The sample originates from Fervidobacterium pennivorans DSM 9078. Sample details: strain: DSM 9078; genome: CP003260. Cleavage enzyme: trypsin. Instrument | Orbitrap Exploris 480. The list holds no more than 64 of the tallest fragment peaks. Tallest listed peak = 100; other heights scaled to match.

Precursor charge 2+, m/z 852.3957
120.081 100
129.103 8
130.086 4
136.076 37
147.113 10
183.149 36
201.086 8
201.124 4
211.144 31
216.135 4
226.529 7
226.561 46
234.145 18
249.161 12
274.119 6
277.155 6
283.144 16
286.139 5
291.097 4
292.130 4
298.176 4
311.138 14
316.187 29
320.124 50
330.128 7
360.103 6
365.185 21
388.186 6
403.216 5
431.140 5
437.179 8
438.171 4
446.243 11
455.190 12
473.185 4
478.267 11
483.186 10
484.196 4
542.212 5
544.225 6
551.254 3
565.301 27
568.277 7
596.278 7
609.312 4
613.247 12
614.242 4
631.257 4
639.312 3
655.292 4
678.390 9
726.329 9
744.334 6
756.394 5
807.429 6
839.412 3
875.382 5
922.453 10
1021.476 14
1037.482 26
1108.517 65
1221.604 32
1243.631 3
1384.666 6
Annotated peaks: 147.113 is y1 +K; 234.145 is y2 +S; 365.185 is y3 +M; 478.267 is y4 +I; 565.301 is y5 +S; 678.390 is y6 +I; 807.429 is y7 +E; 922.453 is y8 +D; 1037.482 is y9 +D; 1108.517 is y10 +A; 1221.604 is y11 +L; 1384.666 is y12 +Y; 320.124 is b3 +GDF; 483.186 is b4 +Y; 129.103 is y1-H2O; 130.086 is y1-NH3; 216.135 is y2-H2O; 292.130 is a3; 455.190 is a4; 201.124 is int IS; 249.161 is int YL-CO; 277.155 is int YL; 283.144 is int FY-CO; 311.138 is int FY; 360.103 is int DDE; 431.140 is int ADDE; 473.185 is int DDEI; 120.081 is imm(F); 136.076 is imm(Y)
Best hit: GDFYLADDEISIMSK
Match confidence: secure, 99%
PTMs: none
Calculated monoisotopic mass: 1702.7760 Da
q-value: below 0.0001
From protein: Beta-glucosidase-like glycosyl hydrolase (Ferpe_0440, H9UAN7)
Location: 467-481
Neutral mass: 1702.777 Da
Order not shown by the fragments: G1-F3